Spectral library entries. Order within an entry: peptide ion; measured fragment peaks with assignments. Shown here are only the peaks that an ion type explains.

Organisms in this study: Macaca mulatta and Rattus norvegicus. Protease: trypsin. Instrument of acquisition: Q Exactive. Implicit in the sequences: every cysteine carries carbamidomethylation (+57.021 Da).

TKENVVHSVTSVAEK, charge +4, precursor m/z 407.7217
129.102 <92> = y1-H2O, 130.086 <43> = y1-NH3, 147.112 <71> = y1, 159.112 <17> = int SV-CO, 171.112 <6> = int VA,
173.091 <16> = int AE-CO, 187.107 <8> = int SV, 201.087 <13> = int AE, 212.138 <7> = b2-H2O, 230.149 <20> = b2,
237.133 <9> = int VH, 258.144 <42> = y2-H2O, 276.154 <27> = y2, 347.191 <100> = y3, 359.191 <8> = b3,
404.717 <16> = b7++, 439.228 <23> = b8-H2O++, 446.259 <22> = y4, 448.233 <22> = b8++, 473.232 <6> = b4,
488.761 <8> = b9-H2O++, 497.769 <6> = b9++, 533.293 <15> = y5, 539.284 <10> = b10-H2O++, 572.301 <6> = b5,
671.370 <10> = b6, 808.429 <7> = b7
Confidence in the match: 0.99

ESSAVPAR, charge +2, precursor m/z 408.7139
60.045 <45> = imm. S, 70.066 <65> = imm. P, 72.081 <69> = imm. V, 84.045 <34> = imm. E-H2O, 102.055 <26> = a1,
175.118 <92> = y1, 189.086 <14> = a2, 199.071 <15> = b2-H2O, 343.207 <100> = y3, 442.277 <22> = y4,
582.325 <26> = y6-H2O, 600.355 <18> = y6, 687.366 <39> = y7
Confidence in the match: 0.99

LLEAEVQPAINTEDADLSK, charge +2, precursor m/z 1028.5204
199.180 <14> = a2, 201.087 <8> = int EA, 226.118 <5> = int QP, 227.175 <17> = b2, 228.134 <9> = int VQ,
243.133 <7> = int LE, 300.154 <6> = int AEV, 312.119 <5> = int EAE-H2O, 314.171 <11> = int LEA, 330.129 <12> = int EAE,
356.217 <12> = b3, 427.254 <11> = b4, 429.196 <5> = int EAEV, 443.212 <12> = int LEAE, 528.303 <5> = a5,
533.293 <8> = y5, 556.297 <15> = b5, 648.317 <7> = y6, 655.365 <11> = b6, 777.355 <5> = y7,
878.407 <8> = y8, 992.449 <16> = y9, 1105.534 <6> = y10, 1176.570 <6> = y11, 1255.605 <7> = y12-H2O,
1273.625 <100> = y12, 1383.677 <7> = y13-H2O, 1384.658 <27> = y13-NH3, 1401.684 <7> = y13, 1500.747 <12> = y14
Confidence in the match: 0.90